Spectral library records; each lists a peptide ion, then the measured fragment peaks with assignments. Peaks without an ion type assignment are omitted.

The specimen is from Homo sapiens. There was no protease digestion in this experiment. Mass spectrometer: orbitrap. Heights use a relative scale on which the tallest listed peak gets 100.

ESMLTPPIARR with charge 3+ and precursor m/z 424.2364
mz: 102.054 | int: 4 | assignment: a1
mz: 104.054 | int: 17 | assignment: immonium M
mz: 112.088 | int: 2 | assignment: immonium R-NH3
mz: 171.113 | int: 5 | assignment: int. TP-CO
mz: 175.119 | int: 7 | assignment: y1
mz: 187.145 | int: 2 | assignment: int. LT-CO
mz: 189.087 | int: 3 | assignment: a2
mz: 199.072 | int: 5 | assignment: b2-H2O
mz: 199.110 | int: 3 | assignment: int. TP
mz: 215.139 | int: 3 | assignment: int. LT
mz: 217.084 | int: 2 | assignment: b2
mz: 217.138 | int: 5 | assignment: int. ML-CO
mz: 245.134 | int: 2 | assignment: int. ML
mz: 330.113 | int: 8 | assignment: b3-H2O
mz: 402.256 | int: 1 | assignment: y3
mz: 518.804 | int: 2 | assignment: y9-H2O^2
mz: 544.252 | int: 2 | assignment: b5-H2O
mz: 595.368 | int: 6 | assignment: y5-NH3
mz: 612.397 | int: 38 | assignment: y5
mz: 692.426 | int: 13 | assignment: y6-NH3
mz: 709.446 | int: 100 | assignment: y6
mz: 792.490 | int: 3 | assignment: y7-H2O
mz: 810.496 | int: 61 | assignment: y7
mz: 905.569 | int: 15 | assignment: y8-H2O
mz: 923.579 | int: 30 | assignment: y8
mz: 1054.620 | int: 19 | assignment: y9
mz: 1141.647 | int: 7 | assignment: y10
Confidence: high, 99%

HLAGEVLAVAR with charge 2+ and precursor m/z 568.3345
mz: 86.097 | int: 26 | assignment: immonium L/I
mz: 102.055 | int: 3 | assignment: immonium E
mz: 110.072 | int: 35 | assignment: immonium H
mz: 143.117 | int: 2 | assignment: int. AV-CO
mz: 171.113 | int: 4 | assignment: int. AV
mz: 175.119 | int: 7 | assignment: y1
mz: 223.156 | int: 39 | assignment: a2
mz: 251.150 | int: 43 | assignment: b2
mz: 304.177 | int: 10 | assignment: b3-H2O
mz: 322.187 | int: 2 | assignment: b3
mz: 529.344 | int: 2 | assignment: y5
mz: 628.418 | int: 6 | assignment: y6
mz: 814.480 | int: 24 | assignment: y8
mz: 885.516 | int: 100 | assignment: y9
mz: 998.601 | int: 31 | assignment: y10
Confidence: high, 99%

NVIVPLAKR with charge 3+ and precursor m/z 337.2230
mz: 70.066 | int: 9 | assignment: immonium P
mz: 72.081 | int: 13 | assignment: immonium V
mz: 86.097 | int: 17 | assignment: immonium L/I
mz: 87.056 | int: 3 | assignment: a1
mz: 175.120 | int: 4 | assignment: y1
mz: 183.150 | int: 3 | assignment: int. PL-CO
mz: 185.165 | int: 15 | assignment: int. VI-CO
mz: 186.124 | int: 20 | assignment: a2
mz: 211.145 | int: 2 | assignment: int. PL
mz: 213.160 | int: 6 | assignment: int. VI
mz: 214.119 | int: 3 | assignment: b2
mz: 266.186 | int: 1 | assignment: y7^3
mz: 303.214 | int: 2 | assignment: y2
mz: 374.253 | int: 11 | assignment: y3
mz: 487.336 | int: 8 | assignment: y4
mz: 567.365 | int: 1 | assignment: y5-NH3
mz: 584.389 | int: 100 | assignment: y5
mz: 683.458 | int: 18 | assignment: y6
Confidence: high, 99%

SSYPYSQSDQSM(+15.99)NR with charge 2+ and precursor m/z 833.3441
mz: 175.119 | int: 2 | assignment: y1
mz: 233.129 | int: 21 | assignment: int. YP-CO
mz: 261.124 | int: 13 | assignment: int. YP
mz: 289.161 | int: 2 | assignment: y2
mz: 320.126 | int: 8 | assignment: b3-H2O
mz: 330.145 | int: 3 | assignment: int. SYP-H2O
mz: 348.157 | int: 3 | assignment: int. SYP
mz: 417.181 | int: 2 | assignment: b4-H2O
mz: 435.187 | int: 2 | assignment: b4
mz: 436.199 | int: 1 | assignment: y3
mz: 476.213 | int: 2 | assignment: int. PYSQ
mz: 523.227 | int: 5 | assignment: y4
mz: 534.723 | int: 1 | assignment: y9^2
mz: 587.292 | int: 3 | assignment: y5-CH4SO
mz: 616.260 | int: 1 | assignment: y10^2
mz: 651.291 | int: 8 | assignment: y5
mz: 656.274 | int: 3 | assignment: y11-NH3^2
mz: 667.273 | int: 1 | assignment: b6-H2O
mz: 678.275 | int: 2 | assignment: int. PYSQSD
mz: 766.313 | int: 4 | assignment: y6
mz: 789.348 | int: 8 | assignment: y7-CH4SO
mz: 853.347 | int: 21 | assignment: y7
mz: 917.406 | int: 4 | assignment: y8-CH4SO
mz: 981.406 | int: 10 | assignment: y8
mz: 1004.437 | int: 15 | assignment: y9-CH4SO
mz: 1051.401 | int: 2 | assignment: y9-NH3
mz: 1068.440 | int: 42 | assignment: y9
mz: 1167.507 | int: 5 | assignment: y10-CH4SO
mz: 1231.502 | int: 15 | assignment: y10
mz: 1264.558 | int: 31 | assignment: y11-CH4SO
mz: 1310.536 | int: 16 | assignment: y11-H2O
mz: 1311.519 | int: 1 | assignment: y11-NH3
mz: 1328.560 | int: 100 | assignment: y11
mz: 1491.623 | int: 20 | assignment: y12
Confidence: high, 99%

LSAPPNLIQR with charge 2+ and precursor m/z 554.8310
mz: 84.045 | int: 2 | assignment: immonium Q-NH3
mz: 86.097 | int: 21 | assignment: immonium L/I
mz: 101.071 | int: 2 | assignment: immonium Q
mz: 141.102 | int: 3 | assignment: int. AP-CO
mz: 169.098 | int: 4 | assignment: int. AP
mz: 173.129 | int: 4 | assignment: a2
mz: 175.120 | int: 3 | assignment: y1
mz: 183.113 | int: 7 | assignment: b2-H2O
mz: 201.124 | int: 4 | assignment: b2
mz: 214.155 | int: 8 | assignment: int. IQ-CO
mz: 242.150 | int: 2 | assignment: int. IQ
mz: 254.150 | int: 4 | assignment: b3-H2O
mz: 303.179 | int: 1 | assignment: y2
mz: 416.263 | int: 2 | assignment: y3
mz: 643.391 | int: 3 | assignment: y5
mz: 740.442 | int: 39 | assignment: y6
mz: 837.496 | int: 100 | assignment: y7
mz: 908.536 | int: 5 | assignment: y8
mz: 995.564 | int: 4 | assignment: y9
Confidence: fairly high, 90%

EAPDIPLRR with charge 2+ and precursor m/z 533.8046
mz: 86.097 | int: 2 | assignment: immonium L/I
mz: 112.088 | int: 1 | assignment: immonium R-NH3
mz: 173.093 | int: 4 | assignment: a2
mz: 175.120 | int: 6 | assignment: y1
mz: 183.077 | int: 1 | assignment: b2-H2O
mz: 201.087 | int: 2 | assignment: b2
mz: 213.087 | int: 7 | assignment: int. PD
mz: 326.171 | int: 2 | assignment: int. PDI
mz: 395.157 | int: 1 | assignment: b4-H2O
mz: 524.332 | int: 7 | assignment: y4-NH3
mz: 541.356 | int: 14 | assignment: y4
mz: 637.416 | int: 1 | assignment: y5-NH3
mz: 654.439 | int: 60 | assignment: y5
mz: 752.442 | int: 1 | assignment: y6-NH3
mz: 849.493 | int: 10 | assignment: y7-NH3
mz: 866.516 | int: 35 | assignment: y7
mz: 892.487 | int: 2 | assignment: b8
mz: 937.558 | int: 17 | assignment: y8
mz: 1066.601 | int: 100 | assignment: parent
Confidence: high, 99%